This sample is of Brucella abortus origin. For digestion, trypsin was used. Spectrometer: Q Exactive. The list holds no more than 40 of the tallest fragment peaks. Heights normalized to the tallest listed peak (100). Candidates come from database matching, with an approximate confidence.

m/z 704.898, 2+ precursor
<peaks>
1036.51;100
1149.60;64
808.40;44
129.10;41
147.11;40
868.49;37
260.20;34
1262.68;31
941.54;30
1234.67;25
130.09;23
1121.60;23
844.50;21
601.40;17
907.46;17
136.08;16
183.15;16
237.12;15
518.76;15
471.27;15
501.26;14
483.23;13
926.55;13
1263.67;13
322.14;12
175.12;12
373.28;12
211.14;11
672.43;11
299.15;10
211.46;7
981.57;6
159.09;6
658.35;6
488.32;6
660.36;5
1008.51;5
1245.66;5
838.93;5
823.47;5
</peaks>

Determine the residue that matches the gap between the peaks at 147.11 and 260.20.
Gap 113.09: leucine or isoleucine (L/I), residue mass 113.08.

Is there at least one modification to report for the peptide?
No, nothing to report.

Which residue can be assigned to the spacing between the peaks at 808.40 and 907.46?
The residue matching the gap of 99.06 is valine (V), residue mass 99.07.

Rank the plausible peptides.
YYRPLDVELLK (prob. 0.99)

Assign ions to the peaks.
147.11 -> y1 +K | 260.20 -> y2 +L | 373.28 -> y3 +L | 601.40 -> y5 +VE | 926.55 -> y8 +PLD | 483.23 -> b3 +YYR | 808.40 -> b6 +PLD | 907.46 -> b7 +V | 1036.51 -> b8 +E | 518.76 -> b8++ | 1149.60 -> b9 +L | 1262.68 -> b10 +L | 129.10 -> y1-H2O | 130.09 -> y1-NH3 | 1245.66 -> b10-NH3 | 1008.51 -> a8 | 1121.60 -> a9 | 183.15 -> int. PL-CO | 211.14 -> int. PL | 136.08 -> imm(Y)

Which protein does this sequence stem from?
HTH merR-type domain-containing protein (BruAb1_0794, Q57DX2), residues 47 to 57.

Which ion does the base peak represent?
mz=1036.51; ion=b8; description=the first 8 residues (YYRPLDVE), charge 1+

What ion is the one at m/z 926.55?
At m/z 926.55: y8, corresponding to the last 8 residues (PLDVELLK), charge 1+.

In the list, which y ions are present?
y1, y2, y3, y5 and y8.